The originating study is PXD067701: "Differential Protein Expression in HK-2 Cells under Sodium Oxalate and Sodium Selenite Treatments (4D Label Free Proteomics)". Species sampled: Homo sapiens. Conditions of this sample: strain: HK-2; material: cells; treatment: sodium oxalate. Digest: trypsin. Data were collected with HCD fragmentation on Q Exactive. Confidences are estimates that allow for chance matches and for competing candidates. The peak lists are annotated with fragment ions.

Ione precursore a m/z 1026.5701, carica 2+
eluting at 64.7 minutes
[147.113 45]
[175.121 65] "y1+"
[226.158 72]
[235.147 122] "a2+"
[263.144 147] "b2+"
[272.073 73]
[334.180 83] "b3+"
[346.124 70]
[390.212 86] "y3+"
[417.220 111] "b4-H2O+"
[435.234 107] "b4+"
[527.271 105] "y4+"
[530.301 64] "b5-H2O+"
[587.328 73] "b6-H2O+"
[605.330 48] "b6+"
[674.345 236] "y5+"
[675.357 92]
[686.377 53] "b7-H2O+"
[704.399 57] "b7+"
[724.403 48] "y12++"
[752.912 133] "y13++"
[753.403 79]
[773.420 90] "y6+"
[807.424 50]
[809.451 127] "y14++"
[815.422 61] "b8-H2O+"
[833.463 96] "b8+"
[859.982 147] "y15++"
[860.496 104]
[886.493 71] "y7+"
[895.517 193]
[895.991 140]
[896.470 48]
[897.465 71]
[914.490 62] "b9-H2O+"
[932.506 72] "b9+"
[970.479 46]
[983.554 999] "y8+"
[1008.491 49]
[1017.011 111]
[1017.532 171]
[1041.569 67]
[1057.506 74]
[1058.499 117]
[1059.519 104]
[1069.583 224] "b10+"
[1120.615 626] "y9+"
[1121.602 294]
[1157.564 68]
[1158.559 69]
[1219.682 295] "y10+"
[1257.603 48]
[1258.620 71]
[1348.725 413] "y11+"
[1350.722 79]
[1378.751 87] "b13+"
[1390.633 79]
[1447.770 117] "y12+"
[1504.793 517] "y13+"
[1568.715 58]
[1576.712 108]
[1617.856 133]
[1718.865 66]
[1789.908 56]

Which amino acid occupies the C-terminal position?
Arginine (R).

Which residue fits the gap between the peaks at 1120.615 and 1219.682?
The match is valine (V): gap 99.067, residue mass 99.068.

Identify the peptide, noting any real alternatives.
1. YVATLGVEVHPLVFHTNR: secure, 99%

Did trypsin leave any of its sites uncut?
Missed cleavages: none.

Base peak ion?
Ion y8+ is the peak at m/z 983.554: the last 8 residues (PLVFHTNR), charge 1+.

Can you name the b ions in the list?
b2, b3, b4, b6, b7, b8, b9, b10 and b13.